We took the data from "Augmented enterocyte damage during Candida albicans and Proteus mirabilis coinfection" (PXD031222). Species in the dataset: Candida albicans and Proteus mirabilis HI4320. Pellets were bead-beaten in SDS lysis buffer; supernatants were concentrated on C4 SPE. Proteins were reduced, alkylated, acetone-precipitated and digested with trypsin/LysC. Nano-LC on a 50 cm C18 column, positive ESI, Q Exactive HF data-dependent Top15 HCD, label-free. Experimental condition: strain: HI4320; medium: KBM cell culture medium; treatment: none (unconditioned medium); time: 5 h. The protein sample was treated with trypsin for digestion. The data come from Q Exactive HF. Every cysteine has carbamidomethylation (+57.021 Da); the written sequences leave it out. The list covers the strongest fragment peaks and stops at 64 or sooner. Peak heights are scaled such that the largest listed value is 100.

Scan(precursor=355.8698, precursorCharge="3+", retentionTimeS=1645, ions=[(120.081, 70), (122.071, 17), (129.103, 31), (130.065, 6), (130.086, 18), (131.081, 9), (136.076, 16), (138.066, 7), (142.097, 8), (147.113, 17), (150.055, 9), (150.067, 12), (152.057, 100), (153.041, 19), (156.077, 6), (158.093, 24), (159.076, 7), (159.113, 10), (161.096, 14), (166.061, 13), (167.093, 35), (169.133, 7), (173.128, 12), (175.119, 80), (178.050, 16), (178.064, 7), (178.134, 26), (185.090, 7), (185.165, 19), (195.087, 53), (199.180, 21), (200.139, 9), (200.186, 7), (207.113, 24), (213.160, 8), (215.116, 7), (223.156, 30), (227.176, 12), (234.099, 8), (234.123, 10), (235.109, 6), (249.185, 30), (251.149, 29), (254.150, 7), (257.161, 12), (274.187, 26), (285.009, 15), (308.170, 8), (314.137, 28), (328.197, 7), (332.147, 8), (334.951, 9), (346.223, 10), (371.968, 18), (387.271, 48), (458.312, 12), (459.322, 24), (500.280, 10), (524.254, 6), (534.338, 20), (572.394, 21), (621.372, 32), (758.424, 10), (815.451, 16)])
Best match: LHGHSFLVR
How sure: 99%
Molecular formula: C49H76N16O11 | Matched intensity: 34% | Bond coverage: 7 of 8 | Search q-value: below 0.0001 | Order taken from the database: L1-H2
Ions assigned:
175.119,y1
274.187,y2
387.271,y3
534.338,y4
621.372,y5
758.424,y6
815.451,y7
251.149,b2
308.170,b3
158.093,y1-NH3
257.161,y2-NH3
223.156,a2
332.147,int. HGH
120.081,imm(F)